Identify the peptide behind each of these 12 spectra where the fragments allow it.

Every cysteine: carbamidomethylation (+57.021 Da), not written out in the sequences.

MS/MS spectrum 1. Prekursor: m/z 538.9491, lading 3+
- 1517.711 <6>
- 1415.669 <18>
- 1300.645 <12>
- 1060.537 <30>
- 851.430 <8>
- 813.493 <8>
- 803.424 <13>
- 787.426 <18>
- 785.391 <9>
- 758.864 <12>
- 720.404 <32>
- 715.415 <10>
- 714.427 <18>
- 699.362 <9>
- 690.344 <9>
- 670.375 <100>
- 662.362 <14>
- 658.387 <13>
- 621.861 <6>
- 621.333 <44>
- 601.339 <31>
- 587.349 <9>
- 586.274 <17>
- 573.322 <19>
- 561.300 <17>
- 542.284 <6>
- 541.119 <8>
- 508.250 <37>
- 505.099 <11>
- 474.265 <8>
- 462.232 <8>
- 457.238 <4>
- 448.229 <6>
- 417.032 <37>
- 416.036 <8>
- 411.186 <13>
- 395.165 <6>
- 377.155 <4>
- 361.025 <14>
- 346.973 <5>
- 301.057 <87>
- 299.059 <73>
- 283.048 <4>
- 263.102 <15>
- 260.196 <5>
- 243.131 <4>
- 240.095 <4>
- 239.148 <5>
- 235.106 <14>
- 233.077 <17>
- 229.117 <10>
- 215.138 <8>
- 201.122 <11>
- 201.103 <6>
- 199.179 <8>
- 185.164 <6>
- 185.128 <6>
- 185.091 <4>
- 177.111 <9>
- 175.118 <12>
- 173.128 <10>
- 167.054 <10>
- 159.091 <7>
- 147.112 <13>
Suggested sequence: N(deam)KLNDLEEALQQAK - 0.60 / NKLN(deam)DLEEALQQAK - 0.25
The doubt is over which residue is modified.
Peak annotations (first sequence): 787.43: y7; 586.27: b5; 147.11: y1; 658.39: y6; 201.12: y2-NH3; 587.35: y5; 690.34: b12-H2O++; 699.36: b6; 474.27: y4; 457.24: y4-NH3

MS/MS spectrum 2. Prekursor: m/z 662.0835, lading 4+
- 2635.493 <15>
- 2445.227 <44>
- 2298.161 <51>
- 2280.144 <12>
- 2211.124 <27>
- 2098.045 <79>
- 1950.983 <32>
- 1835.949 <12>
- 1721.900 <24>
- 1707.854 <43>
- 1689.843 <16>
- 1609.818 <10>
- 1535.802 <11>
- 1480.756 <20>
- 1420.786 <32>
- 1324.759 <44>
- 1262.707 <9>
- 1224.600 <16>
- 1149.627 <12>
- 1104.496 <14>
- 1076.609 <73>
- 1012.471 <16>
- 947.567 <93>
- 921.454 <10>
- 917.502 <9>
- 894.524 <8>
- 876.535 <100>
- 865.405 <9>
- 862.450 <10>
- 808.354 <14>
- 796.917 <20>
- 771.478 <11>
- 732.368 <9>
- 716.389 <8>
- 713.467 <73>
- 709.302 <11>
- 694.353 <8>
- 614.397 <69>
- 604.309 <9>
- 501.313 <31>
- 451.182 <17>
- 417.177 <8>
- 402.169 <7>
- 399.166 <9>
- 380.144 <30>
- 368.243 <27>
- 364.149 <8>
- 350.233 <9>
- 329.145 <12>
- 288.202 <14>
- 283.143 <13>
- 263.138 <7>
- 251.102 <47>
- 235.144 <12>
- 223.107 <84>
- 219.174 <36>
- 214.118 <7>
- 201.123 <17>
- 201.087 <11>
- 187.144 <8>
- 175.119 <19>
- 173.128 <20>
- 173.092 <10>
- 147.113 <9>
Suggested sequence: EAFSLFDKDGDGTITTK(me)ELGTVMR - 0.65 / EAFSLFDKDGDGTITTKE(me)LGTVMR - 0.15
The doubt is over which residue is modified.
Peak annotations (first sequence): 2098.05: y19; 2298.16: y21; 2445.23: y22; 1707.85: y16; 1950.98: y18; 1420.79: y13; 2211.12: y20; 796.92: y15++; 175.12: y1; 1689.84: y16-H2O; 1835.95: y17; 1149.63: y10; 2280.14: y21-H2O; 201.09: b2; 1535.80: y14; 173.09: a2; 1262.71: y11; 417.18: b4-H2O

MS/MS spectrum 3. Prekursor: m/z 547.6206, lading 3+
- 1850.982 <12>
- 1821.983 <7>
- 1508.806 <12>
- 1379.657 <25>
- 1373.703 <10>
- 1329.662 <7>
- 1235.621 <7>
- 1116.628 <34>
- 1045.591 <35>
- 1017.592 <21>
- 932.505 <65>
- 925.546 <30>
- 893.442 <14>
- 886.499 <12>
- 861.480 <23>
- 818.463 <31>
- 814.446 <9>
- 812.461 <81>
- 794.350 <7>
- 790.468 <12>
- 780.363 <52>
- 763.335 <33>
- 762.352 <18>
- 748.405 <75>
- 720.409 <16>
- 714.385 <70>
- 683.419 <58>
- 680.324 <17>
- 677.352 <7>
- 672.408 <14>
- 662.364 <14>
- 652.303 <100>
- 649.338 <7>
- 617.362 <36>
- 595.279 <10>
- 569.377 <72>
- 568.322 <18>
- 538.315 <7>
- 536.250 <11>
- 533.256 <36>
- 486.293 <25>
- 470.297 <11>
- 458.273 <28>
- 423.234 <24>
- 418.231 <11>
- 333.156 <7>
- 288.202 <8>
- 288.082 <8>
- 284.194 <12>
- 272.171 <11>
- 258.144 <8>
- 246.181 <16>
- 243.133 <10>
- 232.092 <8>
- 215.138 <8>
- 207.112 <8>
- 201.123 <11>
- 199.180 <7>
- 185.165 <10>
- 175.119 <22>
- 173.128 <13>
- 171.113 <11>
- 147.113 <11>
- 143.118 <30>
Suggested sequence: VIK(me)DFMIQGGDFTR - 0.75 / VIKD(me)FMIQGGDFTR - 0.15
The doubt is over which residue is modified.
Peak annotations (first sequence): 652.30: y6; 748.41: b6; 780.36: y7; 617.36: b5; 763.34: y7-NH3; 423.23: y3; 861.48: b7; 175.12: y1; 762.35: y7-H2O; 720.41: a6; 893.44: y8; 470.30: b4; 536.25: int. K(me)DFM; 595.28: y5; 185.17: a2

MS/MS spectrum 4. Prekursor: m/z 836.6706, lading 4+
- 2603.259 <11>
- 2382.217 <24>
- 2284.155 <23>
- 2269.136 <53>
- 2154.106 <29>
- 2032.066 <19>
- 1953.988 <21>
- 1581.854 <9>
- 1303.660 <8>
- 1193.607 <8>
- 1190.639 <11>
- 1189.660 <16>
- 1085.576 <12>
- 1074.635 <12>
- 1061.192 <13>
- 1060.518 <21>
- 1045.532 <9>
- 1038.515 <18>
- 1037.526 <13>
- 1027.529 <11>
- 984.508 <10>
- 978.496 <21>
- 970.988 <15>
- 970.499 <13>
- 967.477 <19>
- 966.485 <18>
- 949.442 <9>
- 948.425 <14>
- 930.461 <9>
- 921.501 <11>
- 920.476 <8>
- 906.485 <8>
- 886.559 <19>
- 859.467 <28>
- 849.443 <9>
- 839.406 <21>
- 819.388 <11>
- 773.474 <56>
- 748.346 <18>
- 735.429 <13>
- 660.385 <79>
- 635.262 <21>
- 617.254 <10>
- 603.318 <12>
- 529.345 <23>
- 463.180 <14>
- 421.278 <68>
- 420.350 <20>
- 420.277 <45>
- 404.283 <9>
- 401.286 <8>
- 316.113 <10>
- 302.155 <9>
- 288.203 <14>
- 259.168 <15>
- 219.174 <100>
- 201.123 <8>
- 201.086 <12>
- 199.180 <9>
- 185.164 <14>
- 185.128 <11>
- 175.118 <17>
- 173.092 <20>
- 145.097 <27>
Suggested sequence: TAFDEAIAELDTLNE(me)DSYK(me)DSTLIMQLLR - 0.40 / TAFDEAIAELDTLNED(me)SYK(me)DSTLIMQLLR - 0.35 / TAFDEAIAELD(me)TLNEDSYK(me)DSTLIMQLLR - 0.10
The doubt is over which residue is modified.
Peak annotations (first sequence): 660.39: y5; 773.47: y6; 145.10: a2; 529.35: y4; 1953.99: y16; 635.26: b6; 173.09: b2; 886.56: y7; 748.35: b7; 175.12: y1; 1189.66: y10; 288.20: y2; 463.18: int. AFDE; 948.43: b9; 970.50: y25+++; 1074.64: y9; 819.39: b8; 617.25: b6-H2O; 316.11: int. DEA; 1581.85: y13; 920.48: y15++; 401.29: y3

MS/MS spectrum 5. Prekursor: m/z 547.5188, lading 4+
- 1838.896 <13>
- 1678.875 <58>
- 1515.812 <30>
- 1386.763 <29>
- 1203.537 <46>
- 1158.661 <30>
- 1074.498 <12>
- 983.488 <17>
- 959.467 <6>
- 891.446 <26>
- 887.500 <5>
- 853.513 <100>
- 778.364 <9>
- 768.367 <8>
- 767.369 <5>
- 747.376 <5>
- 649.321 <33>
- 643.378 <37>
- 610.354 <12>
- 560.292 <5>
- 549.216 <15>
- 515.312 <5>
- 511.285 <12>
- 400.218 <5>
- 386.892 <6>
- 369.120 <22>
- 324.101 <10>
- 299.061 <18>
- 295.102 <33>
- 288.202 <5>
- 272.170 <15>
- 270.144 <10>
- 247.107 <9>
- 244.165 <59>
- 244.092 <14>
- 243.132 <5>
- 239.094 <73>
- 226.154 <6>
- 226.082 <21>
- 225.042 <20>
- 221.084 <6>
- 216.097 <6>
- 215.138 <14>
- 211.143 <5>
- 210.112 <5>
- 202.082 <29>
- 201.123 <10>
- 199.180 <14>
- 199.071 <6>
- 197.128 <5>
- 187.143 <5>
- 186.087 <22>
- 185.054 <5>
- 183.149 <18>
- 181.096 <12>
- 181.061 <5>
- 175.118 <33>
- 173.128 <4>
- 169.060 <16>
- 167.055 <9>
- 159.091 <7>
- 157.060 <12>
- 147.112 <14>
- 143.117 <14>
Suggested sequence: GQYCYELDEK(me)AVRPGYPK - 0.85
PTMs: methylation on K10
Precursor mass error: -0.2 ppm
Matched intensity: 26%
Bonds covered: 10 of 17
Residues the ladder does not order: G1-Q2, L7-D8, A11-Y16
Peak annotations: 244.17: y2; 1678.88: y14; 1158.66: y10; 1515.81: y13; 1386.76: y12; 186.09: b2; 169.06: b2-NH3; 147.11: y1; 1838.90: y15; 226.15: y2-H2O; 386.89: y10+++; 515.31: y9++; 887.50: y8; 560.29: y14+++

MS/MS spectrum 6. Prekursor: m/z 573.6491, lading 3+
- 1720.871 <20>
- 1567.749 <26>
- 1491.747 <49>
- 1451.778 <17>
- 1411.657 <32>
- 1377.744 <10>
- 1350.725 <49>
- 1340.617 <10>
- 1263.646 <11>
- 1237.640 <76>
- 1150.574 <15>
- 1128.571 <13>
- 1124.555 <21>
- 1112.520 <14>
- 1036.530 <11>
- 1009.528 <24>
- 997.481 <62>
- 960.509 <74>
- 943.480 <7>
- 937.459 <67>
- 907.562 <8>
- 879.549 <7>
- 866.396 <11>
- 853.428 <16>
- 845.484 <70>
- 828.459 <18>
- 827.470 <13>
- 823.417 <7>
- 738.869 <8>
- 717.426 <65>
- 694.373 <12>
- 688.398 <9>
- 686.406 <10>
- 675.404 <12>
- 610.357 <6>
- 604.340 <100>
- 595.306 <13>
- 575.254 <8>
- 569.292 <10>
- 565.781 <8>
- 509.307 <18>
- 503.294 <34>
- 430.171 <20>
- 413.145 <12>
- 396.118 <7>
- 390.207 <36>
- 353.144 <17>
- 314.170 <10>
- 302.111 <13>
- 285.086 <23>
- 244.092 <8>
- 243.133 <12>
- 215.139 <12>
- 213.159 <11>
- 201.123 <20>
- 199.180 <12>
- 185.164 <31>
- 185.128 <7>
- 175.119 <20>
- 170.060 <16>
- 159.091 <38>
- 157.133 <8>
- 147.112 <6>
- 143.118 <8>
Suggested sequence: unidentified

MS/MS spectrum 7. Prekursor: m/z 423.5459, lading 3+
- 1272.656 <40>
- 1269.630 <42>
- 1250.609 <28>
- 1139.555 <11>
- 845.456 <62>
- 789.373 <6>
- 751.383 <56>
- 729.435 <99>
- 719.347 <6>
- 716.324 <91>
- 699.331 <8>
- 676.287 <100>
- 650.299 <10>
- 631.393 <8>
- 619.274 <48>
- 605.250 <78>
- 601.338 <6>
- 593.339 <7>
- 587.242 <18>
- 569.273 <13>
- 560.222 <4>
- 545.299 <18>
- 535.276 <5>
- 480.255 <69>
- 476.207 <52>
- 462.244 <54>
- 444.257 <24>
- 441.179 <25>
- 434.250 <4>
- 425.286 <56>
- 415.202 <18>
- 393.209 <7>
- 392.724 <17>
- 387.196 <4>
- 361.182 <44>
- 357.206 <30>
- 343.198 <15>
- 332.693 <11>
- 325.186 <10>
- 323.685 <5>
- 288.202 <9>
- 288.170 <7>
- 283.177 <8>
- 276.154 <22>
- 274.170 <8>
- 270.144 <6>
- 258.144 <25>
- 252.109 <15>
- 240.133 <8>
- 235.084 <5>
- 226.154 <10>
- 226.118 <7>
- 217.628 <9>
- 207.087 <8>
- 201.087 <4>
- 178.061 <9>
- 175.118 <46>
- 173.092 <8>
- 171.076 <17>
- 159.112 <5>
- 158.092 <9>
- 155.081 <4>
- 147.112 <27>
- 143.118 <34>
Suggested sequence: EAK(me)HIAEDADR - 0.80 / E(me)AKHIAEDADR - 0.10
The doubt is over which residue is modified.
Peak annotations (first sequence): 676.29: y6; 605.25: y5; 480.26: b4; 462.24: b4-H2O; 476.21: y4; 175.12: y1; 361.18: y3; 587.24: y5-H2O; 343.20: b3; 332.69: b6++; 325.19: b3-H2O; 158.09: y1-NH3; 173.09: a2; 593.34: b5; 288.17: b5-H2O++; 789.37: y7; 323.69: b6-H2O++; 201.09: b2

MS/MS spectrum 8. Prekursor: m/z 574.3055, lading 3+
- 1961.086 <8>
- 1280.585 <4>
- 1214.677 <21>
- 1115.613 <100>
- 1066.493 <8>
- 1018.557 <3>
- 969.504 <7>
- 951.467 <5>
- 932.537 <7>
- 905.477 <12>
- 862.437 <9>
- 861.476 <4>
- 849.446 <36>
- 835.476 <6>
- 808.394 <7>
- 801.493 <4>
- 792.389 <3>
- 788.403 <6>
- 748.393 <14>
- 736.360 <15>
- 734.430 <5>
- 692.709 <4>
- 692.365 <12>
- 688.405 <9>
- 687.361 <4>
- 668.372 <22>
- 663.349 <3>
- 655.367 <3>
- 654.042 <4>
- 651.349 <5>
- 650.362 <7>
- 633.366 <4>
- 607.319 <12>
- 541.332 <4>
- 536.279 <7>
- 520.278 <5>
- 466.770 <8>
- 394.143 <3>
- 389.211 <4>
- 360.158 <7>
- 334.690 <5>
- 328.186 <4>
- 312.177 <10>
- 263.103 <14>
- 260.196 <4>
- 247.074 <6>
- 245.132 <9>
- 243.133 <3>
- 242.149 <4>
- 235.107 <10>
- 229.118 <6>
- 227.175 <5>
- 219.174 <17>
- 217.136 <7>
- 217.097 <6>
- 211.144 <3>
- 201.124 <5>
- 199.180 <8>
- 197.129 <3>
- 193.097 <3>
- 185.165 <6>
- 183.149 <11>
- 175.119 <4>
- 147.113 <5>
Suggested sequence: FDMIVPILEK(me)MQDK - 0.70 / FDMIVPILEKMQD(me)K - 0.15
The doubt is over which residue is modified.
Peak annotations (first sequence): 1115.61: y9; 1214.68: y10; 263.10: b2; 905.48: y7; 235.11: a2; 360.16: int. DMI; 147.11: y1; 792.39: y6; 1018.56: y8; 663.35: y5; 394.14: b3

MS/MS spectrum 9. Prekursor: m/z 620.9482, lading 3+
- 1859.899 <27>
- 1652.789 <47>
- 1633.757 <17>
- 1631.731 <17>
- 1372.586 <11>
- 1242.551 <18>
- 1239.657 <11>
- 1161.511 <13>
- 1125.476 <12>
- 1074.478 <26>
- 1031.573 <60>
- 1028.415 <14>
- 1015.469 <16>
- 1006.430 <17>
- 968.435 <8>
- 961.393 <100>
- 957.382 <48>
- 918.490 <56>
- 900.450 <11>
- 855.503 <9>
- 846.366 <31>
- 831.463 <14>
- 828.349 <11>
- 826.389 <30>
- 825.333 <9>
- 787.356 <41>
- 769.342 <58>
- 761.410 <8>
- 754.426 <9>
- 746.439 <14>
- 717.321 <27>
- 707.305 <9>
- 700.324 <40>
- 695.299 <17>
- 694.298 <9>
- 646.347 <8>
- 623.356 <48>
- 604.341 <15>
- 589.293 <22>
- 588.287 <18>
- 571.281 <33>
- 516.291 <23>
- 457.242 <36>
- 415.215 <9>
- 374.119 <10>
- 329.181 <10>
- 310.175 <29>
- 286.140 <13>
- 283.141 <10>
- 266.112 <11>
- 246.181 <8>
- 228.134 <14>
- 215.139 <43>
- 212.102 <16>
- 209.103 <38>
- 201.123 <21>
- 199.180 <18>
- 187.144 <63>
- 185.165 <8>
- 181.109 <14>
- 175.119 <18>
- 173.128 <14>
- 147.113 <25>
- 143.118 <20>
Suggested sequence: unidentified

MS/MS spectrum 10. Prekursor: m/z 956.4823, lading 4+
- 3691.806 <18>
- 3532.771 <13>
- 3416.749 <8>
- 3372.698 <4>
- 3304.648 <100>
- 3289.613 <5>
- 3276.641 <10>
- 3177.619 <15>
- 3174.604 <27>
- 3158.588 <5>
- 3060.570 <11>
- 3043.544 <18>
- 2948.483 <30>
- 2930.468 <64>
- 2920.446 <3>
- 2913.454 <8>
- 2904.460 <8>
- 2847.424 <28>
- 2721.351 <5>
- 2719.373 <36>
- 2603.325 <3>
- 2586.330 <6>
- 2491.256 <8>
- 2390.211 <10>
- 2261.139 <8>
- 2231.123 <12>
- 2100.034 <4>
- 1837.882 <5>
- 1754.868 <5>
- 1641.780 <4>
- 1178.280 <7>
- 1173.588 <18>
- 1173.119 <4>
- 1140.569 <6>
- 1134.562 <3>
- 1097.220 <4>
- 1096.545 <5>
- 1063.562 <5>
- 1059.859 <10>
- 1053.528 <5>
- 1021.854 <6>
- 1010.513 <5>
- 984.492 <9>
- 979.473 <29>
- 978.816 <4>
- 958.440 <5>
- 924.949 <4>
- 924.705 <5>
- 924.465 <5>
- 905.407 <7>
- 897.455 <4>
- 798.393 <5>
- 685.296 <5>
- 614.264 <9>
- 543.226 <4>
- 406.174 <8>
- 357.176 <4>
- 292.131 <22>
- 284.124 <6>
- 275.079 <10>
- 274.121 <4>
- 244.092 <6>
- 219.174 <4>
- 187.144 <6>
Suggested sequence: no confident match

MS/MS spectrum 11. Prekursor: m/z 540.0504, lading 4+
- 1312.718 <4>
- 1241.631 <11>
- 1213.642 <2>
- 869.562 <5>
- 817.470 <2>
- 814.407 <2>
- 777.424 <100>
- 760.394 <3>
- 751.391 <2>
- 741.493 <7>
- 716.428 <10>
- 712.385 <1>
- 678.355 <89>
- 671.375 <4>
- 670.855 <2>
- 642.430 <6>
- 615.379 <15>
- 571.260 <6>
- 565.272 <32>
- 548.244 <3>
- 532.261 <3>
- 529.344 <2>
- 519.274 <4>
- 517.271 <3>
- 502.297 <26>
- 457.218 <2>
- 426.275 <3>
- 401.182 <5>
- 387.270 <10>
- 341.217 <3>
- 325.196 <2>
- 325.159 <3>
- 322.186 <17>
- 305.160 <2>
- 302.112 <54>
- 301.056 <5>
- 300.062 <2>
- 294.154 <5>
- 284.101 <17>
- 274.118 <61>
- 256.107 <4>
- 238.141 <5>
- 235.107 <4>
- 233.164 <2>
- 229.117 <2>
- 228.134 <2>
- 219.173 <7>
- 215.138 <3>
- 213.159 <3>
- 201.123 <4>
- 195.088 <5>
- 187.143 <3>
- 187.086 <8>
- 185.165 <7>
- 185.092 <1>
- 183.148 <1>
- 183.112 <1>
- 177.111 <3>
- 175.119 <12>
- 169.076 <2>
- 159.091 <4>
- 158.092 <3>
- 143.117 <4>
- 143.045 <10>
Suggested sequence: HGVYNPNK(me)IFGVTTLDIVR - 0.85
PTMs: methylation on K8
Precursor mass error: -0.8 ppm
Matched intensity: 18%
Bonds covered: 12 of 18
Residues the ladder does not order: H1-G2, P6-I9, F10-G11, I17-V18
Peak annotations: 502.30: y4; 615.38: y5; 175.12: y1; 1241.63: b11; 387.27: y3; 716.43: y6; 571.26: b5; 195.09: b2; 294.15: b3; 519.27: b9++; 158.09: y1-NH3; 457.22: b4; 817.47: y7; 1213.64: a11; 670.86: b12++; 712.39: b13-H2O++

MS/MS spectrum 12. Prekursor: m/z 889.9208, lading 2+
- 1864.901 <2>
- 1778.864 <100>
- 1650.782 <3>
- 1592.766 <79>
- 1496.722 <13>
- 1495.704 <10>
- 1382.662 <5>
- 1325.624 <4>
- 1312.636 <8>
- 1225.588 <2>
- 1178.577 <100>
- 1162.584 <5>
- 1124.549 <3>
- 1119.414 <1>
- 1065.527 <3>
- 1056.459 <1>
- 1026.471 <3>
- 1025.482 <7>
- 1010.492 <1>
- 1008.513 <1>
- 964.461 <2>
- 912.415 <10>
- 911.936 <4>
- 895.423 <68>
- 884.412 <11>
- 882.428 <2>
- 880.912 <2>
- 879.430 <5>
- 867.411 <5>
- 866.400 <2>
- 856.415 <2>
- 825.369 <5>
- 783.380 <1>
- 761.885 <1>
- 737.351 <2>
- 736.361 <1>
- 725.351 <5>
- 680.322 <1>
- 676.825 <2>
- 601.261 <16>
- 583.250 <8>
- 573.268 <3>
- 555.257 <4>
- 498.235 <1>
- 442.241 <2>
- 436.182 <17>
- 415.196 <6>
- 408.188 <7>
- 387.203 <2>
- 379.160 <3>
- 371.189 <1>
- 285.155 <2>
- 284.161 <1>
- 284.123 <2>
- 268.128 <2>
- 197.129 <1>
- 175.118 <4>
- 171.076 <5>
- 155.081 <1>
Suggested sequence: EGPP(ox)GFP(ox)GLP(ox)GP(ox)P(ox)GPP(ox)GR - 0.65
Peak annotations: 1178.58: y12; 1592.77: y16; 895.42: y9; 436.18: b5-H2O; 601.26: b6; 884.41: b9; 1495.70: y15; 583.25: b6-H2O; 415.20: int. PP(ox)GF; 171.08: int. P(ox)G; 725.35: y7; 1382.66: y14; 175.12: y1; 379.16: b4-H2O; 573.27: a6; 1065.53: y11; 866.40: b9-H2O; 880.91: prec-H2O++; 856.42: a9; 268.13: int. GPP(ox); 284.12: b3; 442.24: y4; 284.16: int. P(ox)GL; 1008.51: y10; 155.08: int. GP

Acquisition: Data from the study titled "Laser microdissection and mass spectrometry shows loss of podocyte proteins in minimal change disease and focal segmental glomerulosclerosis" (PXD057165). Material from Homo sapiens was analysed. Digestion: trypsin. Instrument of acquisition: Q Exactive.